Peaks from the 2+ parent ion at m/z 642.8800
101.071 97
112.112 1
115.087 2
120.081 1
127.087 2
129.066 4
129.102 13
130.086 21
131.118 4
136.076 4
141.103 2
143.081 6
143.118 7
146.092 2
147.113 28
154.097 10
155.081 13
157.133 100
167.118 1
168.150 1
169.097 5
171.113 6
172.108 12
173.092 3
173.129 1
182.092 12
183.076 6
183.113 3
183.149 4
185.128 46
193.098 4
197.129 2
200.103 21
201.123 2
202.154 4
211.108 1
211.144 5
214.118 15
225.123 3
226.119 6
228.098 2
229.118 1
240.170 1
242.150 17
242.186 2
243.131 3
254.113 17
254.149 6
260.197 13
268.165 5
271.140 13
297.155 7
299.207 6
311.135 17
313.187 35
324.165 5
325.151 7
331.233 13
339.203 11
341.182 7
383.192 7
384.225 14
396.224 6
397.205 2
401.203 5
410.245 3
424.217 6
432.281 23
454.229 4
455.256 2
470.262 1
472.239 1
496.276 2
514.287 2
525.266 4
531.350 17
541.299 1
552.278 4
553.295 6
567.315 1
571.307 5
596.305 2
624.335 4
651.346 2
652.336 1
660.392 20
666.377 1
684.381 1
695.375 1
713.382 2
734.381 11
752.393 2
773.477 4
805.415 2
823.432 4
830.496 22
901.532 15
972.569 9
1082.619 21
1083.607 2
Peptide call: ALQAAGLEVTAIK (99%)
Mods: none
Elemental formula: C57H101N15O18
Explained intensity: 70%
Cleavages seen: 11 of 12
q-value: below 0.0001
Protein: Small ribosomal subunit protein uS11 (rpsK, A0A0B6ASZ0)
Protein positions: 99-111
Organism: Priestia megaterium
Order not shown by the fragments: A1-L2
Peak identities:
157.133 a2
101.071 Imm-Q
185.128 b2
313.187 b3
147.113 y1
432.281 y4
830.496 y8
200.103 internal-QA
1082.619 y11-H2O
130.086 y1-NH3
660.392 y6
242.150 internal-LQ
531.350 y5
901.532 y9
384.225 b4
155.081 internal-TA-H2O
271.140 internal-QAA
260.197 y2
129.102 y1-H2O
331.233 y3
172.108 internal-QA-CO
972.569 y10
143.118 internal-GL-CO
143.081 internal-AA
171.113 internal-GL
401.203 internal-EVTA
129.066 internal-AG
773.477 y7
173.092 internal-TA
183.113 internal-VT-H2O
242.186 y2-H2O
201.123 internal-VT
455.256 b5
115.087 internal-AA-CO
1083.607 y11-NH3
173.129 internal-VT-CO
229.118 internal-EV
211.108 internal-EV-H2O
167.118 b2-H2O

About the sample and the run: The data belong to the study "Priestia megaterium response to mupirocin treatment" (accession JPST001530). Organism(s): Priestia megaterium NBRC 15308 = ATCC 14581. Recorded for this sample: strain: NBRC 15308 (ATCC 14581). Peptides were generated by digestion with trypsin. The measurements were made on Q Exactive.